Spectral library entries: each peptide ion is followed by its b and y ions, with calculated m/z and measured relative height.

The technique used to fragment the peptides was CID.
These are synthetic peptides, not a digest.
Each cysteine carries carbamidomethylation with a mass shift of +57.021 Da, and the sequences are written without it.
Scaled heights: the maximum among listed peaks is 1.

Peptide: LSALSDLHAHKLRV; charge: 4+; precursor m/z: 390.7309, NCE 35
```
1. 201.123   0.09 [b2]
2. 258.187   0.02 [y4++]
3. 272.160   0.02 [b3]
4. 325.207   0.29 [y8+++]
5. 362.235   0.02 [y6++]
6. 363.549   0.01 [y9+++]
7. 430.764   0.28 [y7++]
8. 454.745   1.00 [b9++]
9. 482.944   0.92 [y13+++]
10. 487.306   0.28 [y8++]
11. 544.820   0.04 [y9++]
12. 587.304   0.03 [b6]
13. 588.336   0.62 [y10++]
14. 644.878   0.12 [y11++]
```

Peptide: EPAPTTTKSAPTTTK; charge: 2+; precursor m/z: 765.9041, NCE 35
```
1. 248.160   0.03 [y2]
2. 349.208   0.02 [y3]
3. 450.256   0.02 [y4]
4. 518.288   0.02 [y10++]
5. 547.309   0.27 [y5]
6. 568.812   0.01 [y11++]
7. 617.338   0.50 [y12++]
8. 618.346   0.42 [y6]
9. 642.328   0.01 [b13++]
10. 652.856   0.26 [y13++]
11. 692.851   0.04 [b14++]
12. 698.336   0.02 [b7]
13. 701.383   1.00 [y14++]
14. 705.378   0.14 [y7]
15. 826.430   0.02 [b8]
16. 833.473   0.12 [y8]
17. 934.520   0.13 [y9]
18. 984.500   0.06 [b10]
19. 1035.568   0.06 [y10]
20. 1136.616   0.03 [y11]
21. 1182.600   0.01 [b12]
22. 1233.668   0.18 [y12]
23. 1283.648   0.02 [b13]
24. 1304.706   0.04 [y13]
25. 1384.695   0.02 [b14]
```

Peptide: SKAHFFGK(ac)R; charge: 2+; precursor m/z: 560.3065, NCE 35
```
1. 175.119   0.14 [y1]
2. 216.134   0.16 [b2]
3. 275.161   0.08 [y4++]
4. 286.153   0.08 [b5++]
5. 287.171   0.15 [b3]
6. 345.224   0.15 [y2]
7. 359.687   0.01 [b6++]
8. 388.198   0.08 [b7++]
9. 402.246   0.34 [y3]
10. 417.224   0.30 [y6++]
11. 424.230   0.85 [b4]
12. 452.743   0.54 [y7++]
13. 473.251   0.13 [b8++]
14. 516.791   0.49 [y8++]
15. 549.314   0.67 [y4]
16. 571.299   0.16 [b5]
17. 696.383   1.00 [y5]
18. 718.367   0.35 [b6]
19. 775.389   0.10 [b7]
20. 833.442   0.50 [y6]
21. 904.479   0.34 [y7]
22. 945.494   0.12 [b8]
23. 1032.574   0.04 [y8]
```

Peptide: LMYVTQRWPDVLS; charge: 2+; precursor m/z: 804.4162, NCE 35
```
1. 318.202   0.01 [y3]
2. 408.195   0.03 [b3]
3. 500.764   0.02 [y8++]
4. 507.264   0.03 [b4]
5. 530.282   0.24 [y5]
6. 539.779   0.01 [b8++]
7. 588.305   0.03 [b9++]
8. 600.822   0.03 [y10++]
9. 608.311   0.02 [b5]
10. 645.819   0.08 [b10++]
11. 682.354   0.19 [y11++]
12. 695.353   0.73 [b11++]
13. 716.361   0.19 [y6]
14. 736.370   0.05 [b6]
15. 747.874   0.21 [y12++]
16. 751.895   1.00 [b12++]
17. 872.462   0.11 [y7]
18. 892.471   0.18 [b7]
19. 1000.521   0.03 [y8]
20. 1078.550   0.40 [b8]
21. 1101.569   0.13 [y9]
22. 1175.603   0.01 [b9]
23. 1200.637   0.04 [y10]
24. 1290.630   0.02 [b10]
25. 1363.700   0.02 [y11]
26. 1389.698   0.05 [b11]
```

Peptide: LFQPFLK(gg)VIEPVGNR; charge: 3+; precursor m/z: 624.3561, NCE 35
```
1. 261.160   0.16 [b2]
2. 271.656   0.17 [y5++]
3. 336.177   0.02 [y6++]
4. 346.183   0.08 [y3]
5. 389.218   0.22 [b3]
6. 392.719   0.03 [y7++]
7. 442.253   0.03 [y8++]
8. 445.252   0.05 [y4]
9. 486.271   0.02 [b4]
10. 494.784   0.02 [b7++]
11. 542.305   0.84 [y5]
12. 544.319   0.09 [b8++]
13. 563.322   0.11 [y9++]
14. 600.861   0.09 [b9++]
15. 633.340   0.02 [b5]
16. 665.382   0.24 [b10++]
17. 671.347   0.42 [y6]
18. 693.399   0.02 [y11++]
19. 741.925   1.00 [y12++]
20. 746.424   0.25 [b6]
21. 763.443   0.03 [b12++]
22. 784.431   0.17 [y7]
23. 805.954   0.38 [y13++]
24. 848.975   0.01 [b14++]
25. 879.489   0.04 [y14++]
26. 883.500   0.04 [y8]
27. 988.561   0.03 [b7]
28. 1087.630   0.05 [b8]
29. 1200.714   0.03 [b9]
30. 1329.757   0.03 [b10]
```

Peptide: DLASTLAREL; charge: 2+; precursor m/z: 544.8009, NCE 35
```
1. 229.118   0.29 [b2]
2. 261.145   0.11 [y2]
3. 300.155   0.23 [b3]
4. 387.187   0.14 [b4]
5. 395.227   0.03 [y7++]
6. 414.732   0.11 [b8++]
7. 417.246   0.39 [y3]
8. 430.745   0.14 [y8++]
9. 479.254   0.44 [b9++]
10. 487.287   0.05 [y9++]
11. 488.283   1.00 [y4]
12. 601.319   0.71 [b6]
13. 672.356   0.20 [b7]
14. 702.414   0.29 [y6]
15. 789.446   0.47 [y7]
16. 828.457   0.55 [b8]
17. 860.484   0.39 [y8]
18. 957.500   0.42 [b9]
```

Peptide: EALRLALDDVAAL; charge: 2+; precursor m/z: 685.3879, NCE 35
```
1. 203.139   0.02 [y2]
2. 274.176   0.02 [y3]
3. 373.245   0.02 [y4]
4. 470.272   0.03 [b4]
5. 488.271   0.02 [y5]
6. 528.806   0.03 [y10++]
7. 548.803   0.10 [b10++]
8. 583.356   0.03 [b5]
9. 584.322   0.33 [b11++]
10. 585.348   0.16 [y11++]
11. 603.298   0.04 [y6]
12. 619.841   1.00 [b12++]
13. 620.867   0.05 [y12++]
14. 654.393   0.10 [b6]
15. 716.383   0.04 [y7]
16. 767.477   0.07 [b7]
17. 787.420   0.01 [y8]
18. 882.504   0.06 [b8]
19. 900.504   0.01 [y9]
20. 997.531   0.03 [b9]
21. 1096.600   0.15 [b10]
22. 1167.637   0.15 [b11]
23. 1238.674   0.02 [b12]
```

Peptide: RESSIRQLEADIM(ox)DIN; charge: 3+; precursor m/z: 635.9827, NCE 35
```
1. 485.775   0.03 [b8++]
2. 508.207   0.03 [y4]
3. 550.296   0.07 [b9++]
4. 585.815   0.05 [b10++]
5. 621.291   0.01 [y5]
6. 643.328   0.04 [b11++]
7. 699.870   0.09 [b12++]
8. 773.388   0.26 [b13++]
9. 830.902   0.86 [b14++]
10. 887.444   1.00 [b15++]
```

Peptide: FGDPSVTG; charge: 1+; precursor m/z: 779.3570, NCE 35
```
1. 417.177   0.01 [b4]
2. 460.240   0.21 [y5]
3. 504.209   0.03 [b5]
4. 575.267   0.07 [y6]
5. 603.277   1.00 [b6]
6. 704.325   0.44 [b7]
```

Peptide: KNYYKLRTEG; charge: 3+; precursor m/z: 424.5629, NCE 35
```
1. 288.161   0.09 [y5++]
2. 352.208   0.04 [y6++]
3. 406.208   0.13 [b3]
4. 462.231   0.13 [y4]
5. 515.272   0.35 [y8++]
6. 569.272   0.09 [b4]
7. 572.293   1.00 [y9++]
8. 575.315   0.39 [y5]
9. 598.825   0.04 [b9++]
```

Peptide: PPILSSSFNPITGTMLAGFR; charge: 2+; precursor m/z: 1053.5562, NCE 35
```
1. 308.197   0.03 [b3]
2. 379.209   0.04 [y3]
3. 421.281   0.10 [b4]
4. 450.246   0.04 [y4]
5. 508.313   0.06 [b5]
6. 563.330   0.05 [y5]
7. 582.316   0.01 [y11++]
8. 595.345   0.03 [b6]
9. 682.377   0.05 [b7]
10. 694.370   0.09 [y6]
11. 795.418   0.06 [y7]
12. 799.903   0.02 [y15++]
13. 829.445   0.05 [b8]
14. 843.419   0.02 [y16++]
15. 852.440   0.24 [y8]
16. 899.961   0.01 [y17++]
17. 943.488   0.29 [b9]
18. 953.487   0.26 [y9]
19. 1005.030   0.05 [y19++]
20. 1040.541   0.02 [b10]
21. 1066.571   0.05 [y10]
22. 1153.625   0.08 [b11]
23. 1163.624   1.00 [y11]
24. 1254.673   0.04 [b12]
25. 1277.667   0.40 [y12]
26. 1311.694   0.03 [b13]
27. 1412.742   0.02 [b14]
28. 1424.735   0.19 [y13]
29. 1511.767   0.18 [y14]
30. 1543.782   0.02 [b15]
31. 1598.800   0.21 [y15]
32. 1656.867   0.03 [b16]
33. 1685.832   0.24 [y16]
34. 1727.904   0.02 [b17]
35. 1798.916   0.14 [y17]
36. 1912.000   0.03 [y18]
37. 1931.994   0.02 [b19]
```

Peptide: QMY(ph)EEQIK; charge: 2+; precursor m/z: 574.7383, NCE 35
```
1. 259.153   0.06 [y4++]
2. 260.106   1.00 [b2]
3. 323.674   0.02 [y5++]
4. 388.255   0.51 [y3]
5. 445.189   0.33 [y6++]
6. 503.136   0.15 [b3]
7. 510.709   0.17 [y7++]
8. 517.298   0.85 [y4]
9. 632.179   0.07 [b4]
10. 646.341   0.41 [y5]
11. 761.221   0.09 [b5]
12. 889.280   0.93 [b6]
13. 1002.364   0.14 [b7]
14. 1020.411   0.06 [y7]
```